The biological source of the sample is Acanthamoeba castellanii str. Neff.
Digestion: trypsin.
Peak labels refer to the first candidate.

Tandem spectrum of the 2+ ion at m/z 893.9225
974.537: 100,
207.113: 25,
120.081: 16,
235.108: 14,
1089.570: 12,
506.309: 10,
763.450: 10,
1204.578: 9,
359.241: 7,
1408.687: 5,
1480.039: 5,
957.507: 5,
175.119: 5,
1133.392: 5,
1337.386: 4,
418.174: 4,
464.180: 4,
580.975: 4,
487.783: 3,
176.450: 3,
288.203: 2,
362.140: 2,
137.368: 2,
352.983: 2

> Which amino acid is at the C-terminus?
Arginine, R.

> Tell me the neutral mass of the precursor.
1785.830 Da, which is the difference m/z − 1.00728 multiplied by 2.

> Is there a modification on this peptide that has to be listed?
No, none to report.

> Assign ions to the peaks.
y9 = 974.537 | a2 = 207.113 | imm. F = 120.081 | b2 = 235.108 | y10 = 1089.570 | y4 = 506.309 | y7 = 763.450 | y3 = 359.241 | y13 = 1408.687 | y9-NH3 = 957.507 | y1 = 175.119 | b5-H2O = 418.174 | y2 = 288.203

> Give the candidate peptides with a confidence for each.
SFSGGFDDPNGSLFAIR
Assignment confidence: 99%